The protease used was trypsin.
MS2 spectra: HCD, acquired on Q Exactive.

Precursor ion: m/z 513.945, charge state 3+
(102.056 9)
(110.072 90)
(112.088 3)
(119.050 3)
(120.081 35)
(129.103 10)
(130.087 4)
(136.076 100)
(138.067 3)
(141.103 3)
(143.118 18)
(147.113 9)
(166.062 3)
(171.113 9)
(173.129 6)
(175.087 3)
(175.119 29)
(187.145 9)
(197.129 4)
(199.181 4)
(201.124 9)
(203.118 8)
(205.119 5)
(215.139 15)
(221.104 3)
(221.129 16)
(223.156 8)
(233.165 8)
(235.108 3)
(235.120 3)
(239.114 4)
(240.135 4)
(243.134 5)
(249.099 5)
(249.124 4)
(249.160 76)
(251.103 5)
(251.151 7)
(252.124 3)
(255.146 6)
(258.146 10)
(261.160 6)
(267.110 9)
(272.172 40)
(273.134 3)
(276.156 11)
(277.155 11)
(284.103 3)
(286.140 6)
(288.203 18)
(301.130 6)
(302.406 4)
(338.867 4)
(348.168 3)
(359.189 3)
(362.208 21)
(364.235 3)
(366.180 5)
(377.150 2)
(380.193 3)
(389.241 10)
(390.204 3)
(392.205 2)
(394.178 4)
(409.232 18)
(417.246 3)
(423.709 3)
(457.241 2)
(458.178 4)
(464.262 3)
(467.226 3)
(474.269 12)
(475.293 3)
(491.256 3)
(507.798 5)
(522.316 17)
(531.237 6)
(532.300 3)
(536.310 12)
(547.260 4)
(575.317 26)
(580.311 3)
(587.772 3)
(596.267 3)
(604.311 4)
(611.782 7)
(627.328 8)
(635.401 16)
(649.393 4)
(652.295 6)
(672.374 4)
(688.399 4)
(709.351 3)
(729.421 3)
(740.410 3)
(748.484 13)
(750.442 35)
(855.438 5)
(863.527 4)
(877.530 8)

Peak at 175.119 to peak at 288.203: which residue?
It works out to 113.084, which fits leucine or isoleucine (L/I) (residue mass 113.084).

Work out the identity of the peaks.
102.056 is Imm-E, 112.088 is Imm-R-NH3, 120.081 is Imm-F, 175.119 is y1, 221.129 is a2, 249.124 is b2, 288.203 is y2, 409.232 is y7-H2O(2+), 417.246 is y3, 457.241 is y4-NH3, 474.269 is y4, 575.317 is y5, 688.399 is y6

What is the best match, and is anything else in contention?
TFK[GG]VDFLTGEIR (0.99)
Probable second peptide in the scan: YITLFIEK (2+, m/z 513.80): 147.113 is y1, 276.156 is y2, 277.155 is b2, 389.241 is y3, 536.310 is y4, 649.393 is y5, 750.442 is y6, 863.527 is y7